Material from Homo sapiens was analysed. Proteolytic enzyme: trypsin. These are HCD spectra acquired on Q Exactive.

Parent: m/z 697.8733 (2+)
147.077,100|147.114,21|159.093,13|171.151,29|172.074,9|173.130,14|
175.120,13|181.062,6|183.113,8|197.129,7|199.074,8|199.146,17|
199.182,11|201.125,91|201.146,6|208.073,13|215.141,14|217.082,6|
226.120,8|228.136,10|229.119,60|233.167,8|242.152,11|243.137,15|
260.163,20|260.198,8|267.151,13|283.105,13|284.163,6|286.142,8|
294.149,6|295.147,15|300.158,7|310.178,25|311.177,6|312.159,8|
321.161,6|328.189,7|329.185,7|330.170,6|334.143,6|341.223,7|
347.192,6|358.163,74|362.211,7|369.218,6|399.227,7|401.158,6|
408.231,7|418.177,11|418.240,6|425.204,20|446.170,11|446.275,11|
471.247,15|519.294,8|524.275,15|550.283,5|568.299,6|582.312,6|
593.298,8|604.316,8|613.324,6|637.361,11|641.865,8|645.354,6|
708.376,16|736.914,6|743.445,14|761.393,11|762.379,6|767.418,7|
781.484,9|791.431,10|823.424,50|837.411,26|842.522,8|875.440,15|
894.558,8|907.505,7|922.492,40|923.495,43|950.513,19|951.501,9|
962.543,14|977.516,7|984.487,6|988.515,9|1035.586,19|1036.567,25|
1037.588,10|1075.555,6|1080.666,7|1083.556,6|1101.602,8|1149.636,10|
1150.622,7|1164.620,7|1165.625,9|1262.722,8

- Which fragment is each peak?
  m/z 147.077: y1
m/z 260.163: y2
m/z 347.192: y3
m/z 604.316: y5
m/z 199.146: b2
m/z 362.211: b3
m/z 791.431: b7
m/z 977.516: b8
m/z 242.152: y2-H2O
m/z 243.137: y2-NH3
m/z 329.185: y3-H2O
m/z 330.170: y3-NH3
m/z 171.151: a2
m/z 159.093: immonium W

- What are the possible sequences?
  VVYTSLQWASLQ, 99%